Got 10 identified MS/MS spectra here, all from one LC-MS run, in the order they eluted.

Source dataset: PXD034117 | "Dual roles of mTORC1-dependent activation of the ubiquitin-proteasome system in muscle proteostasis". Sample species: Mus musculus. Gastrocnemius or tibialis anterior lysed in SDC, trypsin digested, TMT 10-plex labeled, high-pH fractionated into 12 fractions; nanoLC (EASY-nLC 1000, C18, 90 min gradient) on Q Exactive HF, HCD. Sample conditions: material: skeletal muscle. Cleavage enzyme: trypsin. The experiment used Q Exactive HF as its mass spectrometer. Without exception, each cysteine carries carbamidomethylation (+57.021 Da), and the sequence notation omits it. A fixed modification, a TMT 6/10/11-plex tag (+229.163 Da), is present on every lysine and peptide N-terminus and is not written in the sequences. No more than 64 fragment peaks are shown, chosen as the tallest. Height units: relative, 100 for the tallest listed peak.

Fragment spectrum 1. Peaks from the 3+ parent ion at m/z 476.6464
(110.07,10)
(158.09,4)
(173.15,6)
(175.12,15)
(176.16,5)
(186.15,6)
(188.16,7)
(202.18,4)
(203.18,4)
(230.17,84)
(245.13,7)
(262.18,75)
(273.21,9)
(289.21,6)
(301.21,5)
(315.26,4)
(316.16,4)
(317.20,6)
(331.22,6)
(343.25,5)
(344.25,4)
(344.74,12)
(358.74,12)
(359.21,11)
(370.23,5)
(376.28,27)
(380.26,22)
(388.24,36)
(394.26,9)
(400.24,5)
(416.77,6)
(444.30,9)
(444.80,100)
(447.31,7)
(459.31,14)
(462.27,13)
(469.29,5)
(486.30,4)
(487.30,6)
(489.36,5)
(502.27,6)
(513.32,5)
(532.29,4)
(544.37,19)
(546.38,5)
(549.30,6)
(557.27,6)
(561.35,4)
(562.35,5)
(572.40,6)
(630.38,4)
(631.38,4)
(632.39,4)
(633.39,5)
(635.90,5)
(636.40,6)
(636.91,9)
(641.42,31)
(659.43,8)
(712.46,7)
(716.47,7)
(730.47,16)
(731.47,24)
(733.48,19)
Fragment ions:
* 376.28 = y1
* 447.31 = y2
* 544.37 = y3
* 641.42 = y4
* 712.46 = y5
* 359.21 = b1
* 716.47 = b2
* 358.74 = b2²⁺
* 394.26 = b3²⁺
* 331.22 = a1
* 230.17 = cleaved tag
Suggested sequence: EKAPPAK 95%
Chemical formula: C57[13C]12H117N12[15N]3O16
Mass error: +4.0 ppm
Share of listed intensity explained: 27%
Protein: Titin (Ttn, A2ASS6)

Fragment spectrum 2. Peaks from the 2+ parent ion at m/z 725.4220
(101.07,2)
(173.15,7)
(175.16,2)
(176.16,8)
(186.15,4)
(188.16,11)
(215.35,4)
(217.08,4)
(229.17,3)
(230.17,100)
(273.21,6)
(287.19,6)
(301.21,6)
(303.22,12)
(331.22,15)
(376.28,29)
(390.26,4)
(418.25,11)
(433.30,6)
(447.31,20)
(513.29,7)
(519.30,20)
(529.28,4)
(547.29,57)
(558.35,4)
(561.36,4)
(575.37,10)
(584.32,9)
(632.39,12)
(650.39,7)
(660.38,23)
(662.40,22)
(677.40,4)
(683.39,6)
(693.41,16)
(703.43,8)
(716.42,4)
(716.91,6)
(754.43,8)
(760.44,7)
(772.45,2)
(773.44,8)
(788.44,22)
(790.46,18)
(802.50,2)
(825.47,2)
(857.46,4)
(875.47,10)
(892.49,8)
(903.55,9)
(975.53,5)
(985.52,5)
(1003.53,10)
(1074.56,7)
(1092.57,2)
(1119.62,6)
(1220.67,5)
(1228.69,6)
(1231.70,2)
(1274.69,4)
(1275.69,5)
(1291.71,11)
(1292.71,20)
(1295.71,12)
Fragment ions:
* 376.28 = y1
* 447.31 = y2
* 575.37 = y3
* 662.40 = y4
* 790.46 = y5
* 903.55 = y6
* 1119.62 = y8
* 331.22 = b1
* 418.25 = b2
* 547.29 = b3
* 660.38 = b4
* 788.44 = b5
* 875.47 = b6
* 1003.53 = b7
* 1074.56 = b8
* 558.35 = y3-NH3
* 772.45 = y5-H2O
* 773.44 = y5-NH3
* 529.28 = b3-H2O
* 857.46 = b6-H2O
* 985.52 = b7-H2O
* 303.22 = a1
* 390.26 = a2
* 519.30 = a3
* 760.44 = a5
* 975.53 = a7
* 716.42 = precursor-H2O²⁺
* 716.91 = precursor-NH3²⁺
* 217.08 = internal-SE
* 101.07 = imm. Q
* 230.17 = cleaved tag
Suggested sequence: TSEIQSQAK 99%
Chemical formula: C56[13C]8H110N14[15N]2O21
Mass error: +3.7 ppm
Share of listed intensity explained: 67%
Protein: Apolipoprotein A-II (Apoa2, P09813)

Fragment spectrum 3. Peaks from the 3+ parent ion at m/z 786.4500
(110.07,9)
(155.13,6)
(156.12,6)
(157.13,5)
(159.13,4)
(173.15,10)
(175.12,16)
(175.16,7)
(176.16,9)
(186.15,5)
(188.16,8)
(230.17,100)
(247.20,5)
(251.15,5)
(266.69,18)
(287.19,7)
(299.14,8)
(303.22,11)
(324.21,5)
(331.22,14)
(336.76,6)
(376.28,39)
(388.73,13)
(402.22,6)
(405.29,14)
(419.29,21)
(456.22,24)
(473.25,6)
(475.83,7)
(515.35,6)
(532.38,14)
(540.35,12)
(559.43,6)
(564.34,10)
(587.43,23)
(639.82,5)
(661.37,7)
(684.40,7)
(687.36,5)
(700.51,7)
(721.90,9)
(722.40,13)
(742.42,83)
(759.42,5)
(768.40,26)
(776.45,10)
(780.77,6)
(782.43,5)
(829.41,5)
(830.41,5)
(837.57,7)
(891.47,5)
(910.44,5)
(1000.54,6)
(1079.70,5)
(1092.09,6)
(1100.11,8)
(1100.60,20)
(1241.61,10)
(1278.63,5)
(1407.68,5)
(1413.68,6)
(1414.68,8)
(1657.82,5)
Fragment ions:
* 376.28 = y1
* 532.38 = y2
* 266.69 = y2²⁺
* 324.21 = y3²⁺
* 776.45 = y4
* 388.73 = y4²⁺
* 891.47 = y5
* 1278.63 = y8
* 639.82 = y8²⁺
* 1407.68 = y9
* 1657.82 = y11
* 829.41 = y11²⁺
* 587.43 = b1
* 700.51 = b2
* 837.57 = b3
* 419.29 = b3²⁺
* 475.83 = b4²⁺
* 1079.70 = b5
* 540.35 = b5²⁺
* 684.40 = b7²⁺
* 515.35 = y2-NH3
* 759.42 = y4-NH3
* 559.43 = a1
* 780.77 = precursor-NH3³⁺
* 110.07 = imm. H
* 230.17 = cleaved tag
Suggested sequence: KIHLECQVDEDRK 99%
Chemical formula: C93[13C]12H176N25[15N]3O30S
Mass error: +5.9 ppm
Share of listed intensity explained: 46%
Protein: Titin (Ttn, A2ASS6)

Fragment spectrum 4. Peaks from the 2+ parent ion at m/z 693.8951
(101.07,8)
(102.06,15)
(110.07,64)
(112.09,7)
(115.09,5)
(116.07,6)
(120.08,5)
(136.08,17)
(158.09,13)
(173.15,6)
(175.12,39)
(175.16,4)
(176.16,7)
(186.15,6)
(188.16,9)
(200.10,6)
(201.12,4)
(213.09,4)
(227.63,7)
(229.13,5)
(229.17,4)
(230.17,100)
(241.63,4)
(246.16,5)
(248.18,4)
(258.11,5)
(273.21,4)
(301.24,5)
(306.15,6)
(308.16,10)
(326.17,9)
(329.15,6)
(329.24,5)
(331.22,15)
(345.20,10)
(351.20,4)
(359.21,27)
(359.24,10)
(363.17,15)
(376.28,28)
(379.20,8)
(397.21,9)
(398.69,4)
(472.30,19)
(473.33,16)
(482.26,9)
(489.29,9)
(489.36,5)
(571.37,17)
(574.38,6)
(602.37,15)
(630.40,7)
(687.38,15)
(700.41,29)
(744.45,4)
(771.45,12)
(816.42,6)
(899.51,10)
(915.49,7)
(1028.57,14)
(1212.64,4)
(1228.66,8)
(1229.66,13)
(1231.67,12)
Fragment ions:
* 175.12 = y1
* 246.16 = y2
* 359.24 = y3
* 687.38 = y6
* 816.42 = y7
* 915.49 = y8
* 359.21 = b1
* 472.30 = b2
* 571.37 = b3
* 700.41 = b4
* 771.45 = b5
* 899.51 = b6
* 158.09 = y1-NH3
* 229.13 = y2-NH3
* 331.22 = a1
* 329.15 = internal-EAQ
* 101.07 = imm. Q
* 102.06 = imm. E
* 112.09 = imm. R-NH3
* 230.17 = cleaved tag
Suggested sequence: ELVEAQELAR 99%
Chemical formula: C57[13C]4H104N15[15N]O20
Mass error: +2.8 ppm
Share of listed intensity explained: 47%
Protein: Sarcolemmal membrane-associated protein (Slmap, Q3URD3)

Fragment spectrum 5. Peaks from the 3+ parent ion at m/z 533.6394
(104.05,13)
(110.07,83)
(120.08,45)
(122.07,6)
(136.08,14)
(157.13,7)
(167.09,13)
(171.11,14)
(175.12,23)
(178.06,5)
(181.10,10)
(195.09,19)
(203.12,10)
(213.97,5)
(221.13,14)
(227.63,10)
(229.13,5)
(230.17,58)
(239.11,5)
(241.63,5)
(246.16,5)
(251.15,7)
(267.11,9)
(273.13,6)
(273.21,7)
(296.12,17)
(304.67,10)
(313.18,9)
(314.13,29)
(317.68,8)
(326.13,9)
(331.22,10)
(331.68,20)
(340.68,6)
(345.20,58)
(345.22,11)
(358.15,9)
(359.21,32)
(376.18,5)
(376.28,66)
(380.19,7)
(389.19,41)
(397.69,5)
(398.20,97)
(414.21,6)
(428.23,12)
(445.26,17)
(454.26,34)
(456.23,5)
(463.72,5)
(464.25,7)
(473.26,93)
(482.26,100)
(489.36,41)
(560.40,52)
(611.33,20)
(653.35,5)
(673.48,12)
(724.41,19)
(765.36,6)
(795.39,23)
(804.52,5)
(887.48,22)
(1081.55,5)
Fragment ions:
* 376.28 = y1
* 489.36 = y2
* 560.40 = y3
* 673.48 = y4
* 804.52 = y5
* 345.20 = b1
* 482.26 = b2
* 241.63 = b2²⁺
* 340.68 = b4²⁺
* 795.39 = b5
* 398.20 = b5²⁺
* 463.72 = b6²⁺
* 464.25 = b2-H2O
* 331.68 = b4-H2O²⁺
* 389.19 = b5-H2O²⁺
* 454.26 = a2
* 296.12 = internal-PTD-H2O
* 314.13 = internal-PTD
* 104.05 = imm. M
* 110.07 = imm. H
* 230.17 = cleaved tag
Suggested sequence: DHPTDMLALK 99%
Chemical formula: C65[13C]8H121N15[15N]2O20S
Mass error: +3.8 ppm
Share of listed intensity explained: 58%
Protein: Tetratricopeptide repeat protein 38 (Ttc38, A3KMP2)

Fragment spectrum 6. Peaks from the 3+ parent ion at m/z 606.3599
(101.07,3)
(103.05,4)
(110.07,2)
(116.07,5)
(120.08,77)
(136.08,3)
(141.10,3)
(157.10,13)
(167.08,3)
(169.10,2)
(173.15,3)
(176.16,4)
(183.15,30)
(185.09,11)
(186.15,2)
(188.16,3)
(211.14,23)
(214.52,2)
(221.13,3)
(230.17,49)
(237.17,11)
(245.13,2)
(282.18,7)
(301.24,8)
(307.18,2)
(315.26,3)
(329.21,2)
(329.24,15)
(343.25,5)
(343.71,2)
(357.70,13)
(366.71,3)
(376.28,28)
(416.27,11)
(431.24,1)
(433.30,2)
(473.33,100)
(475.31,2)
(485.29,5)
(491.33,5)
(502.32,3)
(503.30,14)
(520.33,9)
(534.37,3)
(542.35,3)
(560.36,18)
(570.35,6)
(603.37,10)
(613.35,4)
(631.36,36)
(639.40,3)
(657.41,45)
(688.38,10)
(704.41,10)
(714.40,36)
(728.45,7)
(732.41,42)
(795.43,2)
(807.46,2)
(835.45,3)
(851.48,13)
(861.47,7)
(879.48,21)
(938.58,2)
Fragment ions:
* 376.28 = y1
* 473.33 = y2
* 237.17 = y2²⁺
* 560.36 = y3
* 657.41 = y4
* 329.21 = y4²⁺
* 728.45 = y5
* 938.58 = y7
* 329.24 = b1
* 416.27 = b2
* 503.30 = b3
* 631.36 = b4
* 732.41 = b5
* 879.48 = b6
* 542.35 = y3-H2O
* 639.40 = y4-H2O
* 485.29 = b3-H2O
* 613.35 = b4-H2O
* 714.40 = b5-H2O
* 861.47 = b6-H2O
* 301.24 = a1
* 475.31 = a3
* 603.37 = a4
* 704.41 = a5
* 851.48 = a6
* 141.10 = internal-AP-CO
* 157.10 = internal-PS-CO
* 167.08 = internal-PS-H2O
* 169.10 = internal-AP
* 183.15 = internal-PL-CO
* 185.09 = internal-PS
* 211.14 = internal-PL
* 245.13 = internal-FP
* 282.18 = internal-PLA
* 101.07 = imm. Q
* 120.08 = imm. F
* 230.17 = cleaved tag
Suggested sequence: VSSQTFPLAPSPK 99%
Chemical formula: C78[13C]8H139N17[15N]2O23
Mass error: +4.3 ppm
Share of listed intensity explained: 87%

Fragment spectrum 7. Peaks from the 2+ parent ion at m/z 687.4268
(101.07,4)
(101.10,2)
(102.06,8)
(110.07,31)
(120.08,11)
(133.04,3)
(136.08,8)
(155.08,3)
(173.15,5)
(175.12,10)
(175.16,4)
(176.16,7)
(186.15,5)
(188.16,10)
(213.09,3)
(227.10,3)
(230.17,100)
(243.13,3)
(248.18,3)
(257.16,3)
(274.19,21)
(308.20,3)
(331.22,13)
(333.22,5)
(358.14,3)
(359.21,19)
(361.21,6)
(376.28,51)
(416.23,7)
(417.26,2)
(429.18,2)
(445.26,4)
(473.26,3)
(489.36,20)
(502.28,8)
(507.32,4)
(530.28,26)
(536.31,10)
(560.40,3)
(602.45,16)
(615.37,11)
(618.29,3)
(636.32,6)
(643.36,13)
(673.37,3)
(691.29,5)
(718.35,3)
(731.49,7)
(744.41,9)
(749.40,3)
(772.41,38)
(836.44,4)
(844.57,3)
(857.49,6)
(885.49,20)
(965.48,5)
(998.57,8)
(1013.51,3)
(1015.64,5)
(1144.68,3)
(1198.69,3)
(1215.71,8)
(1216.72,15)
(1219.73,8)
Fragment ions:
* 376.28 = y1
* 489.36 = y2
* 602.45 = y3
* 731.49 = y4
* 844.57 = y5
* 1015.64 = y7
* 359.21 = b1
* 416.23 = b2
* 530.28 = b3
* 643.36 = b4
* 772.41 = b5
* 885.49 = b6
* 998.57 = b7
* 331.22 = a1
* 502.28 = a3
* 615.37 = a4
* 744.41 = a5
* 857.49 = a6
* 102.06 = imm. E
* 230.17 = cleaved tag
Suggested sequence: EGNLELLK 99%
Chemical formula: C56[13C]8H110N12[15N]2O18
Mass error: +4.3 ppm
Share of listed intensity explained: 60%
Protein: Small ribosomal subunit protein mS35 (Mrps35, Q8BJZ4)

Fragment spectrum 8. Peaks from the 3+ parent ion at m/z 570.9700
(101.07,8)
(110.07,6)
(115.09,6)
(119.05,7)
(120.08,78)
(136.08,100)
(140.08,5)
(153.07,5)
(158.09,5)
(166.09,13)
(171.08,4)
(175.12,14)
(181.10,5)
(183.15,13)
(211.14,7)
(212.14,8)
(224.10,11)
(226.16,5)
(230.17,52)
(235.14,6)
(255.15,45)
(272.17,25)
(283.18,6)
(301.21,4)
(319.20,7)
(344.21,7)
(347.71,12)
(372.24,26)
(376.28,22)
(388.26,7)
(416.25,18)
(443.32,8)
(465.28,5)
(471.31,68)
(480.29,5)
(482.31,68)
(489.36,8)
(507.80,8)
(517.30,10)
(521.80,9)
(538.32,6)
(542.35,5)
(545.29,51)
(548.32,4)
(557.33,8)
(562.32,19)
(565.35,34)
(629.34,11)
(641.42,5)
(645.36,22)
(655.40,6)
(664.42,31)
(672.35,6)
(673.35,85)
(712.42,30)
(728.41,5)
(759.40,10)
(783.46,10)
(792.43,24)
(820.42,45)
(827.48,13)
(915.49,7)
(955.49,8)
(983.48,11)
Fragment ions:
* 175.12 = y1
* 272.17 = y2
* 482.31 = y4
* 629.34 = y5
* 728.41 = y6
* 416.25 = b1
* 545.29 = b2
* 673.35 = b3
* 820.42 = b4
* 983.48 = b5
* 158.09 = y1-NH3
* 255.15 = y2-NH3
* 465.28 = y4-NH3
* 565.35 = y5-CH4SO
* 664.42 = y6-CH4SO
* 827.48 = y7-CH4SO
* 388.26 = a1
* 517.30 = a2
* 645.36 = a3
* 792.43 = a4
* 955.49 = a5
* 183.15 = internal-PL-CO
* 211.14 = internal-PL
* 101.07 = imm. Q
* 120.08 = imm. F
* 136.08 = imm. Y
* 230.17 = cleaved tag
Suggested sequence: WEQFYVM[+15.9949]PLPR 99%
Chemical formula: C79[13C]4H120N17[15N]O19S
Mass error: +4.6 ppm
Share of listed intensity explained: 67%
Protein: Titin (Ttn, A2ASS6)

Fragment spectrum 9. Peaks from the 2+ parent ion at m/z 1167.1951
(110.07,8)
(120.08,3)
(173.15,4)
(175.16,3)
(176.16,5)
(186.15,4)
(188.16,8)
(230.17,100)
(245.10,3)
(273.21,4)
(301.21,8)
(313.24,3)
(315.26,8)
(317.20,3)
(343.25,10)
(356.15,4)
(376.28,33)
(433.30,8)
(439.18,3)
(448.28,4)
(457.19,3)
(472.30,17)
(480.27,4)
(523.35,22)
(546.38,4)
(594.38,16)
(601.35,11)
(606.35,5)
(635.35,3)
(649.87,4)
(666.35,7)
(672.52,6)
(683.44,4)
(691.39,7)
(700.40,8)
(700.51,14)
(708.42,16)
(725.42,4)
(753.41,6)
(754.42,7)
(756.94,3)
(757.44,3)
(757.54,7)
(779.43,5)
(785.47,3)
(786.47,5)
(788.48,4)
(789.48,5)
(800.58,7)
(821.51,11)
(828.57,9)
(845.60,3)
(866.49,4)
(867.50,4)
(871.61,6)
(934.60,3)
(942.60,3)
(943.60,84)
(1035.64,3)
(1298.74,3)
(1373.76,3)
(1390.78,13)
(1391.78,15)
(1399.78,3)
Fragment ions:
* 376.28 = y1
* 523.35 = y2
* 594.38 = y3
* 708.42 = y4
* 821.51 = y5
* 934.60 = y6
* 1035.64 = y7
* 1390.78 = y10
* 343.25 = b1
* 700.51 = b2
* 757.54 = b3
* 828.57 = b4
* 943.60 = b5
* 1298.74 = b8
* 649.87 = b8²⁺
* 1399.78 = b9
* 700.40 = b9²⁺
* 756.94 = b10²⁺
* 691.39 = y4-NH3
* 1373.76 = y10-NH3
* 315.26 = a1
* 672.52 = a2
* 800.58 = a4
* 356.15 = internal-PEE
* 457.19 = internal-PEET
* 601.35 = internal-KGAD
* 120.08 = imm. F
* 230.17 = cleaved tag
* 757.44 = b10²⁺ isotope
* 1391.78 = y10 isotope
Suggested sequence: LKGADPEETILNAFK 99%
Chemical formula: C98[13C]12H180N21[15N]3O30
Mass error: +6.2 ppm
Share of listed intensity explained: 71%
Protein: Myosin regulatory light chain 2, ventricular/cardiac muscle isoform (Myl2, P51667)

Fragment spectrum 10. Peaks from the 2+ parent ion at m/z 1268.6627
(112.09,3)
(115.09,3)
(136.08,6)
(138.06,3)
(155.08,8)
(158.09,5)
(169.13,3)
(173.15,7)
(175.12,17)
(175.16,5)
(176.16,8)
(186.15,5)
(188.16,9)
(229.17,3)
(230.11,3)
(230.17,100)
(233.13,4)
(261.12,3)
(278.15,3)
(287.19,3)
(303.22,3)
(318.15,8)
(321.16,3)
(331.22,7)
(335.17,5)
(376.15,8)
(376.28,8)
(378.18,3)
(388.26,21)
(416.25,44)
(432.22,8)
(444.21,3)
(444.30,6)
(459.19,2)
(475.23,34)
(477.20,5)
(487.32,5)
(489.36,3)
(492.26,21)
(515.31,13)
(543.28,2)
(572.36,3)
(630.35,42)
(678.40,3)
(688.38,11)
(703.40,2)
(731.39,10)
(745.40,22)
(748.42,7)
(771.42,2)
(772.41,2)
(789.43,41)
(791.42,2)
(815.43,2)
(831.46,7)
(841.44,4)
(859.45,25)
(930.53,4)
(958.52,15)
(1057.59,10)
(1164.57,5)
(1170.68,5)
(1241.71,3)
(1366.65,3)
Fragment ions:
* 175.12 = y1
* 492.26 = y4
* 688.38 = y6
* 789.43 = y7
* 1164.57 = y10
* 1366.65 = y12
* 416.25 = b1
* 515.31 = b2
* 630.35 = b3
* 731.39 = b4
* 859.45 = b5
* 958.52 = b6
* 1057.59 = b7
* 1170.68 = b8
* 1241.71 = b9
* 158.09 = y1-NH3
* 321.16 = y2-NH3
* 378.18 = y3-NH3
* 475.23 = y4-NH3
* 771.42 = y7-H2O
* 772.41 = y7-NH3
* 841.44 = b5-H2O
* 388.26 = a1
* 487.32 = a2
* 703.40 = a4
* 831.46 = a5
* 930.53 = a6
* 155.08 = internal-PG
* 230.11 = internal-TQ
* 233.13 = internal-PY-CO
* 261.12 = internal-PY
* 318.15 = internal-PGY
* 376.15 = internal-PYD
* 444.21 = internal-VDTQ
* 477.20 = internal-PYDT
* 112.09 = imm. R-NH3
* 136.08 = imm. Y
* 230.17 = cleaved tag
Suggested sequence: WVDTQVVLAMPYDTPVPGYR 99%
Chemical formula: C115[13C]4H179N26[15N]O32S
Mass error: +2.9 ppm
Share of listed intensity explained: 79%